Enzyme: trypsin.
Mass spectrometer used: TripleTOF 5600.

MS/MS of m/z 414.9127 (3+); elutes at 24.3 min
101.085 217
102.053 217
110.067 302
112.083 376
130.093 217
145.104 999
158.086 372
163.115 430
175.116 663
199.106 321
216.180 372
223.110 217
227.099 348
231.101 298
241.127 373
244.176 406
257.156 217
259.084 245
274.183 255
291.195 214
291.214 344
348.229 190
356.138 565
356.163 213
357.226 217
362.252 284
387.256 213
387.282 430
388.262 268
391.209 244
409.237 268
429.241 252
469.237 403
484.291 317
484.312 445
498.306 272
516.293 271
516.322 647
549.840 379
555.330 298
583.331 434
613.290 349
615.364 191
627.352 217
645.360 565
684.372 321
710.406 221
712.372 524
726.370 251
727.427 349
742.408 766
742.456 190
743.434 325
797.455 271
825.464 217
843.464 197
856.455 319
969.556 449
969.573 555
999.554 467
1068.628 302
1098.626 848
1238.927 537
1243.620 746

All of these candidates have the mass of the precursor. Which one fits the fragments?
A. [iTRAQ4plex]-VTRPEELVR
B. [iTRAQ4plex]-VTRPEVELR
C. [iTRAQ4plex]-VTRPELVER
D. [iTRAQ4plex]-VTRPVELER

Option A. Count the b and y ions that match: 11 for A, 8 for B, 8 for C and 6 for D.

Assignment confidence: 0.99
Matched peaks: 102.05 Imm-E, 175.12 y1, 216.18 a1, 244.18 b1, 274.18 y2, 409.24 p-17^3, 484.29 b3-17, 498.31 y4-18, 516.32 y4, 627.35 y5-18, 645.36 y5, 710.41 b5-17, 727.43 b5, 742.41 y6, 856.46 b6, 969.56 b7, 999.55 y8, 1068.63 b8